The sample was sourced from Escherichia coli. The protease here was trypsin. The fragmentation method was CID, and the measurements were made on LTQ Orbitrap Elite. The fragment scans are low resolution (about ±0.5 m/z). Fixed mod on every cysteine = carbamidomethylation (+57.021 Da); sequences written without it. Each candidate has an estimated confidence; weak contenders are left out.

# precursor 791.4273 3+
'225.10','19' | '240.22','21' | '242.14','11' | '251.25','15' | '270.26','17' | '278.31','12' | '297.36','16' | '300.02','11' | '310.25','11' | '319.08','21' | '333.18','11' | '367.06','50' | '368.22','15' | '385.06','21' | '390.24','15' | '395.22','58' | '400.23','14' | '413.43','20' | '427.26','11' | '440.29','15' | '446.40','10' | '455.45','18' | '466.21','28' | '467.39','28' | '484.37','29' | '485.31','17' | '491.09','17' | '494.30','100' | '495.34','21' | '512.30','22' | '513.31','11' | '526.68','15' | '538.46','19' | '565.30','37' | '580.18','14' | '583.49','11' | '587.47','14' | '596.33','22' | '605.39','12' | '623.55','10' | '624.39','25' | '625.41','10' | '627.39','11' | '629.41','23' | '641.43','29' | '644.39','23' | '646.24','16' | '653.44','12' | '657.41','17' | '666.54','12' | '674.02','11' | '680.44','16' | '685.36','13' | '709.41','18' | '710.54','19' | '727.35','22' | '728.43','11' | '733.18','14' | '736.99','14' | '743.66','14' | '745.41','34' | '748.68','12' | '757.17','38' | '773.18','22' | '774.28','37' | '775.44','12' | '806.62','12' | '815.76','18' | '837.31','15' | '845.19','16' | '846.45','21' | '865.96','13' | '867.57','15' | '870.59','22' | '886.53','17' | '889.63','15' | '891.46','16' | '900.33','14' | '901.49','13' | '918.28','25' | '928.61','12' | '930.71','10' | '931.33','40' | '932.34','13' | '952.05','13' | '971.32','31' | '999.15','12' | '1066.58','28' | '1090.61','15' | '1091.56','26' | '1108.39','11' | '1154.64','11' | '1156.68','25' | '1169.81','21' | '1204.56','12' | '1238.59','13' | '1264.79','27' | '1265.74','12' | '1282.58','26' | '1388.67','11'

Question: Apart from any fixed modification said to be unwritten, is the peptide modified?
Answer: Yes (oxidation on M14).

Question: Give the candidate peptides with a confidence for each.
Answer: ELGLVATDTLRLPM[+15.9949]TPITDSGR (99%)

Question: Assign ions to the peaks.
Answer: y3 (319.08) | y7 (745.41) | y8 (846.45) | y12^2+ (680.44) | y13^2+ (736.99) | y15^2+ (845.19) | y17^2+ (931.33) | b3 (300.02) | b5 (512.30) | b9 (900.33) | b12 (1282.58) | b2-H2O (225.10) | b4-H2O (395.22) | b5-H2O (494.30) | b6-H2O (565.30) | y10 or b21-H2O^2+ (1090.61) | b5-H2O 13C (495.34)